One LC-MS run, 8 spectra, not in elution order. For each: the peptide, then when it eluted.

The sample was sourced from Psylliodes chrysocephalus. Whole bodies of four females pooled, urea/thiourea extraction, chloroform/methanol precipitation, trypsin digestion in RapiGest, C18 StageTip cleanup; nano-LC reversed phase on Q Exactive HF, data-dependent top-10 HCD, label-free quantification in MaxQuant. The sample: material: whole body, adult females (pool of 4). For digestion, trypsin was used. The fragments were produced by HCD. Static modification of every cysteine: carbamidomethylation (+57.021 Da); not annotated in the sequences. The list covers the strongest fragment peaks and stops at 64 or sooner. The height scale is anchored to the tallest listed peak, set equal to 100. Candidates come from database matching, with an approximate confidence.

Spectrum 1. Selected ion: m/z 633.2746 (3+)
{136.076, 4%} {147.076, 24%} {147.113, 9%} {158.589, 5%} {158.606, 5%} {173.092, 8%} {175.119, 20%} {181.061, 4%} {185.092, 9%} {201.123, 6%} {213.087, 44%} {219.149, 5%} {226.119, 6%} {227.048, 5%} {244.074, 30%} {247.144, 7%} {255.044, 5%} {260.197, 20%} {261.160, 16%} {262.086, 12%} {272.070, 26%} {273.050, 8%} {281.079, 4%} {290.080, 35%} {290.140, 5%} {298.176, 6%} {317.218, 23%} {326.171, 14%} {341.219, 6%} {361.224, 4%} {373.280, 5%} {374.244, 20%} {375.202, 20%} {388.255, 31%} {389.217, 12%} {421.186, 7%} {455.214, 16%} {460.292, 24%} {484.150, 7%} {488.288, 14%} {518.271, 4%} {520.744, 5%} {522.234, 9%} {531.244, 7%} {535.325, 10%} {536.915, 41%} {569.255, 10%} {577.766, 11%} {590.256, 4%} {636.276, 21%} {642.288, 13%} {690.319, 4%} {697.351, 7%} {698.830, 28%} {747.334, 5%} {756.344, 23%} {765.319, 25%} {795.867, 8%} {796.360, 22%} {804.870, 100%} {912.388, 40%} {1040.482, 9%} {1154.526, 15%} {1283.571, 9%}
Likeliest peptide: ECPDIENKFENTMDR
Certainty: 99%
Explained peaks: 175.119 is y1 | 185.092 is internal PD-CO | 213.087 is internal PD | 262.086 is a2 | 272.070 is b2-H2O | 290.080 is b2 | 326.171 is internal PDI | 421.186 is y3 | 455.214 is internal PDIE | 484.150 is b4-H2O | 520.744 is y8^2+ | 522.234 is y4 | 536.915 is y13^3+ | 569.255 is y9-NH3^2+ | 577.766 is y9^2+ | 590.256 is y14^3+ | 636.276 is y5 | 642.288 is y10^2+ | 690.319 is y11-NH3^2+ | 697.351 is internal PDIENK | 698.830 is y11^2+ | 747.334 is y12-H2O^2+ | 756.344 is y12^2+ | 765.319 is y6 | 795.867 is y13-H2O^2+ | 796.360 is y13-NH3^2+ | 804.870 is y13^2+ | 912.388 is y7 | 1040.482 is y8 | 1154.526 is y9 | 1283.571 is y10
RT: 32.5 min

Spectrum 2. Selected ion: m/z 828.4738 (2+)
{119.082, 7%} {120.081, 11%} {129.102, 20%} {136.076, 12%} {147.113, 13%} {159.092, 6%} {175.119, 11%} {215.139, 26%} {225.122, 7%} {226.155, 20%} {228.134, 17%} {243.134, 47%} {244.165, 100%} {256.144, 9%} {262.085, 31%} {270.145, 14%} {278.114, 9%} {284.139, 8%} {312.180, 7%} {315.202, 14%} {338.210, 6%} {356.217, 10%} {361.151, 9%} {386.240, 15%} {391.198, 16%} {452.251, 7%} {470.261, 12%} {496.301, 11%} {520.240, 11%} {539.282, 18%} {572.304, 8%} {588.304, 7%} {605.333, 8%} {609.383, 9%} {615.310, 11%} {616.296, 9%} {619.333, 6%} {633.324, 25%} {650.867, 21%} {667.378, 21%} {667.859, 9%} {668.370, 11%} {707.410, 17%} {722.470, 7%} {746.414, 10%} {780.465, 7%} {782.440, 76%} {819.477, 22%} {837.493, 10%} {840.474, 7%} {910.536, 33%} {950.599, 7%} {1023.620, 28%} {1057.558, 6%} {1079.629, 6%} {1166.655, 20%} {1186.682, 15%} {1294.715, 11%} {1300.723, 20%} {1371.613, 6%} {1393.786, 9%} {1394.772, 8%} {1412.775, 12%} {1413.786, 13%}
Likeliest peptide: ELINYLKPIGEAAPK
Certainty: 99%
Explained peaks: 129.102 is y1-H2O | 136.076 is Y immonium | 147.113 is y1 | 215.139 is a2 | 225.122 is b2-H2O | 226.155 is y2-H2O | 228.134 is internal IN | 243.134 is b2 | 244.165 is y2 | 278.114 is internal NY | 315.202 is y3 | 338.210 is b3-H2O | 356.217 is b3 | 386.240 is y4 | 391.198 is internal INY | 452.251 is b4-H2O | 470.261 is b4 | 539.282 is internal PIGEAA | 572.304 is y6 | 605.333 is a5 | 615.310 is b5-H2O | 616.296 is b5-NH3 | 633.324 is b5 | 650.867 is y12^2+ | 667.378 is y7-H2O | 707.410 is y13^2+ | 746.414 is b6 | 782.440 is y8 | 910.536 is y9 | 1023.620 is y10 | 1186.682 is y11 | 1300.723 is y12 | 1394.772 is b13-H2O | 1412.775 is b13 | 1413.786 is b13 iso1
RT: 46.2 min

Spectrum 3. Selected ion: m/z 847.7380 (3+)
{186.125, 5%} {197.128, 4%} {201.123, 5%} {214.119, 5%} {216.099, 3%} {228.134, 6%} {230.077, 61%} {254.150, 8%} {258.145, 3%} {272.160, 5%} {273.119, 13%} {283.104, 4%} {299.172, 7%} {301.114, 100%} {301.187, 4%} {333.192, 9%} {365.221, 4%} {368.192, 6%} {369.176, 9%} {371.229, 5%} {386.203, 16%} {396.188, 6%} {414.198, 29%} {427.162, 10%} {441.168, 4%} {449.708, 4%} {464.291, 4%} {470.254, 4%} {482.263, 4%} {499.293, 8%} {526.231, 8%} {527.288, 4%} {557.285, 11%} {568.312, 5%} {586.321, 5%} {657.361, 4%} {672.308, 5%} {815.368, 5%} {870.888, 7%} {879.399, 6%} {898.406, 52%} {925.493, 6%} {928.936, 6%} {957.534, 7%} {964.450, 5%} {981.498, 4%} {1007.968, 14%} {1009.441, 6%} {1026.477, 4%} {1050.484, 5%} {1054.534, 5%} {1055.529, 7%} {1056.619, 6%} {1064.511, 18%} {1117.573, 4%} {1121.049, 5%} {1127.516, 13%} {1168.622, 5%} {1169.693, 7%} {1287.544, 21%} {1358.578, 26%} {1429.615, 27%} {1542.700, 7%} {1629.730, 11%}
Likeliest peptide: DGGAILSAVQSLAACTQPEDSHWK
Certainty: 99%
Explained peaks: 201.123 is internal LS | 216.099 is internal QS | 228.134 is internal VQ | 230.077 is b3 | 254.150 is internal LSA-H2O | 258.145 is internal SAV | 272.160 is internal LSA | 273.119 is a4 | 283.104 is b4-H2O | 299.172 is internal AVQ | 301.114 is b4 | 333.192 is y2 | 371.229 is internal LSAV | 386.203 is a5 | 396.188 is b5-H2O | 414.198 is b5 | 449.708 is y7^2+ | 470.254 is y3 | 527.288 is b6 | 557.285 is y4 | 672.308 is y5 | 815.368 is y14^2+ | 870.888 is y15-NH3^2+ | 879.399 is y15^2+ | 898.406 is y7 | 928.936 is y16^2+ | 964.450 is y17^2+ | 981.498 is b11-H2O | 1007.968 is y18^2+ | 1009.441 is y8-NH3 | 1064.511 is y19^2+ | 1121.049 is y20^2+ | 1127.516 is y9 | 1287.544 is y10 | 1358.578 is y11 | 1429.615 is y12 | 1542.700 is y13 | 1629.730 is y14
RT: 72.0 min

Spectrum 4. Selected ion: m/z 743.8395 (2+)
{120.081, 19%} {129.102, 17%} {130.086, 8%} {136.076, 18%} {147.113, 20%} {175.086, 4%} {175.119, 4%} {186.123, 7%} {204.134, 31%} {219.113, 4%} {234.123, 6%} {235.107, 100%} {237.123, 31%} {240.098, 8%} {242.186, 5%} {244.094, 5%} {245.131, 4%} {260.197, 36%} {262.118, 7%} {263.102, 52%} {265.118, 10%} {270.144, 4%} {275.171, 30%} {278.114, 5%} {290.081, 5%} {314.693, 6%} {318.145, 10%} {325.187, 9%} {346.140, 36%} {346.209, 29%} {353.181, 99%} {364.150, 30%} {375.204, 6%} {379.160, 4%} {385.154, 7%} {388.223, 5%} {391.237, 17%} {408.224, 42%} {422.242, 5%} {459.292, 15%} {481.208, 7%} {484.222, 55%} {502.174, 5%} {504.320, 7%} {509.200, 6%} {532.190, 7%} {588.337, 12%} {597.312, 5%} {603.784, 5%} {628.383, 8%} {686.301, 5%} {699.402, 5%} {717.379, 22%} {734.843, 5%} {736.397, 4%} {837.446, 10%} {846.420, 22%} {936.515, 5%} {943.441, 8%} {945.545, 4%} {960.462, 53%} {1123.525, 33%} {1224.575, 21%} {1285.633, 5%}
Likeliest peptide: DFTYNEEELAAGK
Certainty: 99%
Explained peaks: 120.081 is F immonium | 129.102 is y1-H2O | 130.086 is y1-NH3 | 136.076 is Y immonium | 147.113 is y1 | 186.123 is y2-H2O | 204.134 is y2 | 235.107 is a2 | 237.123 is internal TY-CO | 244.094 is internal NE | 263.102 is b2 | 265.118 is internal TY | 275.171 is y3 | 278.114 is internal YN | 346.140 is b3-H2O | 346.209 is y4 | 364.150 is b3 | 379.160 is internal TYN | 459.292 is y5 | 502.174 is internal NEEE | 509.200 is b4-H2O | 588.337 is y6 | 603.784 is y11-H2O^2+ | 717.379 is y7 | 846.420 is y8 | 943.441 is y9-NH3 | 960.462 is y9 | 1123.525 is y10 | 1224.575 is y11
RT: 41.3 min

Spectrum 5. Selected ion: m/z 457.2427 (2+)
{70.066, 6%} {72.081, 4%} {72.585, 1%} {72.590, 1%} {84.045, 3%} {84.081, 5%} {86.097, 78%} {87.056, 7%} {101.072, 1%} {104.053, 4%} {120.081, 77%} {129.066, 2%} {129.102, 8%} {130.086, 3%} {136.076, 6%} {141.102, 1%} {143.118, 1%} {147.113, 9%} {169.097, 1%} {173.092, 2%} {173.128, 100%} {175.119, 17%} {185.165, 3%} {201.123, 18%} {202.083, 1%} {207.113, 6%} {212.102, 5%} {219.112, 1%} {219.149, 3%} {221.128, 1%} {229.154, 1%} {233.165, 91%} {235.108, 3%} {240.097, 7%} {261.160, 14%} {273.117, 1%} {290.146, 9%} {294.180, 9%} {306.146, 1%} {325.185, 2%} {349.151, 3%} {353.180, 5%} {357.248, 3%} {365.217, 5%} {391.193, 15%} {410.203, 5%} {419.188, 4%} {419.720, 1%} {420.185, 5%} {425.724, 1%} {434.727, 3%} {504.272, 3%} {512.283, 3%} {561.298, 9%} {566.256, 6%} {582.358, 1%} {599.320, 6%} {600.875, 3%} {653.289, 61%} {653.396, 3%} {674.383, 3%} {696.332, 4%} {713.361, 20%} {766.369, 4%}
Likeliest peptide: SLNSFAFK
Certainty: 99%
Explained peaks: 84.081 is K-NH3 immonium | 86.097 is L/I immonium | 87.056 is N immonium | 120.081 is F immonium | 129.102 is y1-H2O | 130.086 is y1-NH3 | 147.113 is y1 | 173.128 is a2 | 201.123 is b2 | 202.083 is internal NS | 207.113 is internal SF-CO | 219.112 is internal FA | 235.108 is internal SF | 294.180 is y2 | 306.146 is internal SFA | 349.151 is internal NSF | 365.217 is y3 | 420.185 is internal NSFA | 512.283 is y4 | 599.320 is y5 | 696.332 is y6-NH3 | 713.361 is y6
Probable second peptide in the scan: FISFEDR, 2+, precursor 457.22. Ions: 175.119 is y1 | 261.160 is b2 | 290.146 is y2 | 419.188 is y3 | 566.256 is y4 | 653.289 is y5 | 766.369 is y6
RT: 33.0 min

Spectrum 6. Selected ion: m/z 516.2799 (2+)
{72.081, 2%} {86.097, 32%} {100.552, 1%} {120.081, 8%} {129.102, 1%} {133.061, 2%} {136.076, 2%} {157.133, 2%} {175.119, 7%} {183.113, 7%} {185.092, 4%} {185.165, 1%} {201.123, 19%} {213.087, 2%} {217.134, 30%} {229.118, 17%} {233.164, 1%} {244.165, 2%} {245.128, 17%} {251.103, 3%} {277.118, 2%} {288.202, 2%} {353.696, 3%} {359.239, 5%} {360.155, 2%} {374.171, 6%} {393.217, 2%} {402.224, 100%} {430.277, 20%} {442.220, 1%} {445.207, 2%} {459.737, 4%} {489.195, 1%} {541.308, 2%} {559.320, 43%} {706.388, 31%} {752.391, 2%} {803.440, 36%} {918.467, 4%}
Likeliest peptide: IDPFEAALR
Certainty: 99%
Explained peaks: 86.097 is L/I immonium | 120.081 is F immonium | 175.119 is y1 | 185.092 is internal DP-CO | 201.123 is a2 | 213.087 is internal DP | 217.134 is internal PF-CO | 229.118 is b2 | 245.128 is internal PF | 277.118 is internal FE | 288.202 is y2 | 353.696 is y6^2+ | 359.239 is y3 | 360.155 is internal DPF | 374.171 is internal PFE | 393.217 is y7-H2O^2+ | 402.224 is y7^2+ | 430.277 is y4 | 445.207 is internal PFEA | 459.737 is y8^2+ | 489.195 is internal DPFE | 541.308 is y5-H2O | 559.320 is y5 | 706.388 is y6 | 803.440 is y7 | 918.467 is y8
RT: 49.4 min

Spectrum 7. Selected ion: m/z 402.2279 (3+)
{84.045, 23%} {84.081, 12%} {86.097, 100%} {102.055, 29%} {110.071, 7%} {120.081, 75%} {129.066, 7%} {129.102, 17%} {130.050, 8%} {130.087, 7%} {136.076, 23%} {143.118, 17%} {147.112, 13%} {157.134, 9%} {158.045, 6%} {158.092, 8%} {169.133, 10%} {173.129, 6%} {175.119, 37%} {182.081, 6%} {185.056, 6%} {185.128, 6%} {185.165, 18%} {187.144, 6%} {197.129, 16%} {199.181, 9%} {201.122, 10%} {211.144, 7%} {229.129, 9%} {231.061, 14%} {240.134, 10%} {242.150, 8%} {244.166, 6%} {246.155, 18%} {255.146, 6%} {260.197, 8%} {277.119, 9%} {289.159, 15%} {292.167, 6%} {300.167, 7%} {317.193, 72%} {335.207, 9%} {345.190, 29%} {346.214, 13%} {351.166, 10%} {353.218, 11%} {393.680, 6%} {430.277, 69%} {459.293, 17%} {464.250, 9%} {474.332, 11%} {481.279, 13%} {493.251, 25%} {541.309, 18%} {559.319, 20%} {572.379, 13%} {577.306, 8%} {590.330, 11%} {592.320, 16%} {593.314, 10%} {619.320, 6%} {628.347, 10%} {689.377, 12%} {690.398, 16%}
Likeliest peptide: EKLQFEIAAR
Certainty: 99%
Explained peaks: 84.045 is E-H2O immonium | 84.081 is K-NH3 immonium | 86.097 is L/I immonium | 102.055 is a1 | 120.081 is F immonium | 157.134 is internal IA-CO | 158.092 is y1-NH3 | 175.119 is y1 | 185.128 is internal IA | 229.129 is y2-NH3 | 240.134 is b2-H2O | 242.150 is internal LQ | 246.155 is y2 | 277.119 is internal FE | 300.167 is y3-NH3 | 317.193 is y3 | 353.218 is b3-H2O | 430.277 is y4 | 481.279 is b4-H2O | 541.309 is y5-H2O | 559.319 is y5 | 628.347 is b5-H2O
RT: 28.8 min

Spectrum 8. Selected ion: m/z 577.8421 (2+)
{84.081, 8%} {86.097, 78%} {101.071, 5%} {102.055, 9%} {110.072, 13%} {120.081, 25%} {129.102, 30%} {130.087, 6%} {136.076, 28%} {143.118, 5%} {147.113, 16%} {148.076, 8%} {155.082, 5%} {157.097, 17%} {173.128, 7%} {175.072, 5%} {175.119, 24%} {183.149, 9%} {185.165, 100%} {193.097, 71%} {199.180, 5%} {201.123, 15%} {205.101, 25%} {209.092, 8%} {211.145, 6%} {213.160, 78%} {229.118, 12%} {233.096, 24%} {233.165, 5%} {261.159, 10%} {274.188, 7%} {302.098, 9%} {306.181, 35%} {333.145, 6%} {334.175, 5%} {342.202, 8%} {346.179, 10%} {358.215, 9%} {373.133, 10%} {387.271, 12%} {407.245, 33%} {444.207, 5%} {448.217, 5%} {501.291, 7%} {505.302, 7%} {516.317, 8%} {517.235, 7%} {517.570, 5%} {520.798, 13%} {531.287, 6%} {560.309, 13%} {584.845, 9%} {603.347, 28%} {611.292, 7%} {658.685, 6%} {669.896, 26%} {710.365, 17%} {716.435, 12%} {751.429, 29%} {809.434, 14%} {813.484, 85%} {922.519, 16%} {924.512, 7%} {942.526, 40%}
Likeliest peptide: LVEPLSEIVR
Certainty: 99%
Explained peaks: 86.097 is L/I immonium | 102.055 is E immonium | 173.128 is internal LS-CO | 175.119 is y1 | 183.149 is internal PL-CO | 185.165 is a2 | 201.123 is internal LS | 211.145 is internal PL | 213.160 is b2 | 229.118 is internal VE | 274.188 is y2 | 342.202 is b3 | 387.271 is y3 | 407.245 is y7^2+ | 516.317 is y4 | 603.347 is y5 | 716.435 is y6 | 813.484 is y7 | 924.512 is y8-H2O | 942.526 is y8
RT: 50.8 min